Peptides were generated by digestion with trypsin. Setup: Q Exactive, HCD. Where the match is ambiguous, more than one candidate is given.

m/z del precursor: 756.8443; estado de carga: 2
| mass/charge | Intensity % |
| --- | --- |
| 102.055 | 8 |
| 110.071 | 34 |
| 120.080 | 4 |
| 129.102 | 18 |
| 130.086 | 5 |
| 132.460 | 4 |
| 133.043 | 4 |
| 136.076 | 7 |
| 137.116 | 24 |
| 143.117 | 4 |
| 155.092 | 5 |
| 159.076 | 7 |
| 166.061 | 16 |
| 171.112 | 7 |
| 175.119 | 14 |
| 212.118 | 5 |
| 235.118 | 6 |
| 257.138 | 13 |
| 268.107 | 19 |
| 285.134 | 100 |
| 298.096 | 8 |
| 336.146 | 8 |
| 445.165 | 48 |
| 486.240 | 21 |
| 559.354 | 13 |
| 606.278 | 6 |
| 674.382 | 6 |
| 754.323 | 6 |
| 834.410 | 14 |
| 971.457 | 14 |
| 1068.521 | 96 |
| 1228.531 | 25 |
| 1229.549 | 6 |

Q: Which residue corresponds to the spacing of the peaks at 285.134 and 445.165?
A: It works out to 160.031, which fits cysteine (C) with carbamidomethylation (residue mass 160.031).

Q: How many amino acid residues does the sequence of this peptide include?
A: 12 residues in total.

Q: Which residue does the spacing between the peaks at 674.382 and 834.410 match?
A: Difference 160.028, in line with cysteine (C) with carbamidomethylation (residue mass 160.031).

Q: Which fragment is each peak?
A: 285.134 = b2, 1068.521 = y9, 445.165 = b3, 110.071 = immonium H, 486.240 = y8++, 834.410 = y7, 175.119 = y1, 257.138 = a2, 559.354 = y5, 298.096 = int. HC[Carbamidomethyl], 235.118 = int. PH, 674.382 = y6, 133.043 = immonium C(cam), 120.080 = immonium F

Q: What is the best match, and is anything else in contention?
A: FHC[Carbamidomethyl]PHC[Carbamidomethyl]DTVIAR
Conf.: 0.99
Next best: n/a

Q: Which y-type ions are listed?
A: y1, y5, y6, y7, y8 and y9.

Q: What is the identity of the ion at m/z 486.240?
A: For m/z 486.240, the assignment is y8++: the last 8 residues (HCDTVIAR), charge 2+.

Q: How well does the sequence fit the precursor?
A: Taking 756.8454 as the calculated m/z, the error equals -1.4 ppm.

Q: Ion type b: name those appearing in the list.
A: b2 and b3.